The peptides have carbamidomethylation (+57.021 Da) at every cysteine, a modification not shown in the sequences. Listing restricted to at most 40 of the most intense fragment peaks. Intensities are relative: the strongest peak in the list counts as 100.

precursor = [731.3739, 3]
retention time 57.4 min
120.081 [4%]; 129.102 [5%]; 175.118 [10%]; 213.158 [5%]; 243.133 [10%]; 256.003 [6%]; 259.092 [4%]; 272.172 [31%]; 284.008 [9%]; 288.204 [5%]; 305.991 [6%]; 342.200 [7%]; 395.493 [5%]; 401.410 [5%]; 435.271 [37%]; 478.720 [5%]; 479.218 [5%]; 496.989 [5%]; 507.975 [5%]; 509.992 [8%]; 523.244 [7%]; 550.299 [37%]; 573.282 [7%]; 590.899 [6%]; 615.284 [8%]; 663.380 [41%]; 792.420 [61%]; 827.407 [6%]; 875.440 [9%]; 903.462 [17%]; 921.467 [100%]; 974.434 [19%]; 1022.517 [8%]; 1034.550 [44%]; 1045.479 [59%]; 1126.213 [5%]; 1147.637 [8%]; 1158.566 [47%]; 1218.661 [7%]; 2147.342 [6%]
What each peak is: 175.118 (y1 +R) | 288.204 (y2 +L) | 435.271 (y3 +F) | 550.299 (y4 +D) | 663.380 (y5 +I) | 792.420 (y6 +E) | 921.467 (y7 +Q[Deamidated]) | 1022.517 (y8 +T) | 573.282 (b5) | 903.462 (y7-H2O) | 243.133 (int LE) | 259.092 (int Q[Deamidated]E) | 120.081 (F immonium)
Candidate sequences:
1. KSDLEANVEALTQ[Deamidated]EIDFLR (99%)
Theoretical neutral mass: 2191.1008 Da; Error: -0.4 ppm; Intensity explained: 50%; Bond coverage: 9 of 18; Protein match: Putative keratin-87 protein (KRT87P, A6NCN2); Location: 54-72; Taxon: Homo sapiens; Measured neutral mass: 2191.100 Da

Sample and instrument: Material from Homo sapiens was analysed. The protease here was trypsin. Fragmentation type: HCD.